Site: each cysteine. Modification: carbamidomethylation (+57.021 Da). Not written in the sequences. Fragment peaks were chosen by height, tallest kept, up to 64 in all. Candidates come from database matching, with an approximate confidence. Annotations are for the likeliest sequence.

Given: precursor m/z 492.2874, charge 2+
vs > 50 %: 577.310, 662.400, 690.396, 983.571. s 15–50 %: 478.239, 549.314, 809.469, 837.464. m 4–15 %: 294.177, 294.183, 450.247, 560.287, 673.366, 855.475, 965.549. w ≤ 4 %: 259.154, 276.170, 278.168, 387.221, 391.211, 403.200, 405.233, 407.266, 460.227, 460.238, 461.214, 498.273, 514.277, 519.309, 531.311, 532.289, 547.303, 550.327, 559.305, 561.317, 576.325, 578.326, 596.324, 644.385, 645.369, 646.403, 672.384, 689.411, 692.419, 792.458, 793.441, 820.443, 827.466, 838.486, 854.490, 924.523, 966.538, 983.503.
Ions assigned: {"y2": 294.183, "y3": 407.266, "y7": 827.466, "b3": 391.211, "b4": 478.239, "b5": 577.310, "b6": 690.396, "b7": 837.464, "y2-H2O": 276.170, "y7-H2O 2+": 405.233, "b4-H2O": 460.227, "b4-NH3": 461.214, "b5-H2O": 559.305, "b5-NH3": 560.287, "b6-H2O": 672.384, "b6-NH3": 673.366, "b7-NH3": 820.443, "a4": 450.247, "a5": 549.314, "a6": 662.400, "a7": 809.469, "precursor": 983.571}
Peptide call: RFSSVIFK
How sure: 0.99
Other candidates: none close
Modifications: none | Formula: C47H74N12O11 | Monoisotopic mass: 982.5600 Da | Mass error: +0.2 ppm | Intensity explained: 87% | Source protein: Gliding motility protein GldN (gldN, A0A3M7LAE5) | Protein positions: 263-270

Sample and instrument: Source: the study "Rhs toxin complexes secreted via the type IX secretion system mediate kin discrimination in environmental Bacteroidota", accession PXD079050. Sampled organism(s): Chryseobacterium nematophagum. The study asks how Rhs toxin complexes (RtnA, RtnB, RtnC) of Chryseobacterium nematophagum are secreted and whether secretion depends on the type IX secretion system. Culture supernatant proteins (secretomes) from wild type and a T9SS mutant were compared by label-free proteomics, three replicates each. The sample: material: culture supernatant (secreted proteins); genotype: wild type; time: overnight culture; extract: TCA precipitation. Digest: trypsin. MS/MS acquired on timsTOF HT.